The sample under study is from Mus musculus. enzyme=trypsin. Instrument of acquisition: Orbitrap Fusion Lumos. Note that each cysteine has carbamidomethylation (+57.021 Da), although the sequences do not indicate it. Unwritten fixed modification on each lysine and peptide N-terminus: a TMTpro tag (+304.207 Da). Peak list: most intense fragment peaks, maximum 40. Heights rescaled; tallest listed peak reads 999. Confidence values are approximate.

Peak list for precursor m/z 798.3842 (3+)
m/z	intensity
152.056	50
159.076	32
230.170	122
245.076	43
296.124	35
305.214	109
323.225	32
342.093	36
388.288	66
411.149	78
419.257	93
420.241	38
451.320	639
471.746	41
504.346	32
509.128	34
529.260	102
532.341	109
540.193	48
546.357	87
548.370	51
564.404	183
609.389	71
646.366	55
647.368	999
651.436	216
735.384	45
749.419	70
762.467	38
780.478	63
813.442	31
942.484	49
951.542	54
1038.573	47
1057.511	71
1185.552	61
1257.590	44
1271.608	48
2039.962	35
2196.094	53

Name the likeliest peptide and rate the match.
NLDPS(ph)EDEASGNESIK [near certain]

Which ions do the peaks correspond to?
y1 (451.320), y2 (564.404), y3 (651.436), y4 (780.478), y6 (951.542), y7 (1038.573), b1 (419.257), b2 (532.341), b3 (647.368), y4-H2O (762.467), b5-H3PO4 (813.442), b6-H3PO4 (942.484), b7-H3PO4 (1057.511), b9-H3PO4 (1257.590), a2 (504.346), internal AS (159.076), internal ED (245.076), internal DPS(ph)E (509.128), tag ion (305.214)

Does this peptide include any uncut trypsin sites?
No missed sites.

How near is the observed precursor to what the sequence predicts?
theoretical_mz=798.3837; error=+0.6 ppm.

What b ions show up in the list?
b1, b2 and b3.